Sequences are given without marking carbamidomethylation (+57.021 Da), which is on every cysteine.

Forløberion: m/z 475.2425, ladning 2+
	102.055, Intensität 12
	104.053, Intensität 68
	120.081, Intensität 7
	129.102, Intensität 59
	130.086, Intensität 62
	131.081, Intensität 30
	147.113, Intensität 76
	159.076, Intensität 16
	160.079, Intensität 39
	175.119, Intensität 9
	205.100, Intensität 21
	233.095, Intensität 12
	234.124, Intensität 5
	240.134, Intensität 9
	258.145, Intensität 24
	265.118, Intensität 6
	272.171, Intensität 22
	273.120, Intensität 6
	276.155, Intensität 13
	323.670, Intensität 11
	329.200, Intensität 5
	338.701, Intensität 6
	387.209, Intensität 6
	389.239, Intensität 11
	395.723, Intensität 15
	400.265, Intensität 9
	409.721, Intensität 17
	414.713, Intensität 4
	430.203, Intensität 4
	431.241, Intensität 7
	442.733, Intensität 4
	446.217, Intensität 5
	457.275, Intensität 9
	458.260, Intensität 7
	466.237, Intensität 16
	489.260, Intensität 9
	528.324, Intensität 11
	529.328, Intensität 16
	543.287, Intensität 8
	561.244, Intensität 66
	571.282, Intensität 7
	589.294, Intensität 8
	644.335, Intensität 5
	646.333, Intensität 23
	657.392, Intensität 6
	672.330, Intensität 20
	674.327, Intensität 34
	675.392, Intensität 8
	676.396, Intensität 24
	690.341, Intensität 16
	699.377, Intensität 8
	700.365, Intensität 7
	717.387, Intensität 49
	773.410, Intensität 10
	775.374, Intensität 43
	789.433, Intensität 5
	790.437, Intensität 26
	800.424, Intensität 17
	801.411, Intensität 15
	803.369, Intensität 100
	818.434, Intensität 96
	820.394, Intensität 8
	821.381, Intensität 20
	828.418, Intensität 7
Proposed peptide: MTGRDIEK
Match confidence: 99%
Runners-up: none found
Modifications: none
Theoretical neutral mass: 948.4699 Da
Precursor error: +0.6 ppm
Share of listed intensity explained: 66%
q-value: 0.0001
Source protein: Annexin A11 (ANXA11, P50995)
Position in protein: 401-408
Protein's organism: Homo sapiens
Stretches of unproven order: G3-R4
Fragment matches: 102.06 -> immonium E | 104.05 -> immonium M | 129.10 -> y1-H2O | 130.09 -> y1-NH3 | 147.11 -> y1 | 205.10 -> a2 | 233.10 -> b2 | 258.15 -> y2-H2O | 276.16 -> y2 | 389.24 -> y3 | 409.72 -> y7^2 | 430.20 -> int(TGRD) | 446.22 -> b4 | 466.24 -> precursor-H2O^2 | 561.24 -> b5 | 646.33 -> a6 | 674.33 -> b6 | 699.38 -> y6-H2O | 700.37 -> y6-NH3 | 717.39 -> y6 | 775.37 -> a7 | 800.42 -> y7-H2O | 801.41 -> y7-NH3 | 803.37 -> b7 | 818.43 -> y7
Looks chimeric with: SANFQKPR/2 at m/z 474.26, with 159.08 -> b2 | 175.12 -> y1 | 272.17 -> y2 | 273.12 -> b3 | 400.27 -> y3 | 528.32 -> y4 | 675.39 -> y5 | 789.43 -> y6

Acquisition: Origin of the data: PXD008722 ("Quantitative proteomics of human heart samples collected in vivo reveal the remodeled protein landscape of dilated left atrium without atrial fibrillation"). The origin of the sample is Homo sapiens. Sample conditions: material: right atrium biopsy; clinical group: mitral valve regurgitation; fraction: 8. Proteins were subjected to digestion with trypsin. The spectra come from Q Exactive, and fragmentation was by HCD.